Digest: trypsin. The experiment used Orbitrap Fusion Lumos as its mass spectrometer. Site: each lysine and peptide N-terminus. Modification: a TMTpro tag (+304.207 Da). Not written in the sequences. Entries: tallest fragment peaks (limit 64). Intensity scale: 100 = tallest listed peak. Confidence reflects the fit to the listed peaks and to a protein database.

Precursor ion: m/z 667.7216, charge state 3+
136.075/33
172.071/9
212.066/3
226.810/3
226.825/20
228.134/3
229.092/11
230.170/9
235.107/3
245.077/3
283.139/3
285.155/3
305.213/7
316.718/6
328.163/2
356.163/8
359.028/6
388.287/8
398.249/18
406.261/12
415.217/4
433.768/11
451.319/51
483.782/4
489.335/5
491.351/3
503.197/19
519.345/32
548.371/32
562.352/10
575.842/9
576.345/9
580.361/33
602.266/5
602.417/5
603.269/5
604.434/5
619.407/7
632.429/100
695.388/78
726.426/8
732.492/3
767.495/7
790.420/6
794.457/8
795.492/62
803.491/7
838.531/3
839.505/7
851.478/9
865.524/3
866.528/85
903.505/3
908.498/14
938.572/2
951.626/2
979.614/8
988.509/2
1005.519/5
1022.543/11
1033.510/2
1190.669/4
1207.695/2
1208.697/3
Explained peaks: {"y1": 451.319, "y2": 580.361, "y3": 695.388, "y4": 794.457, "y5": 851.478, "y6": 908.498, "y7": 1022.543, "b1": 406.261, "b2": 519.345, "b3": 632.429, "b4": 795.492, "b5": 866.528, "b6": 979.614, "b9": 1207.695, "y2-H2O": 562.352, "y7-NH3": 1005.519, "b9-NH3": 1190.669, "a2": 491.351, "a3": 604.434, "a4": 767.495, "a5": 838.531, "int. NG": 172.071, "int. IN": 228.134, "int. NGG": 229.092, "int. YA": 235.107, "int. DE": 245.077, "int. ING": 285.155, "int. NGGV": 328.163, "imm. Y": 136.075, "intact tag": 305.213, "b9 isotope": 1208.697}
Assignment: TLLYAINGGVDEK (0.99)
Modifications: only the fixed ones; Chemical formula: C78[13C]14H151N17[15N]4O27; Matched intensity: 72%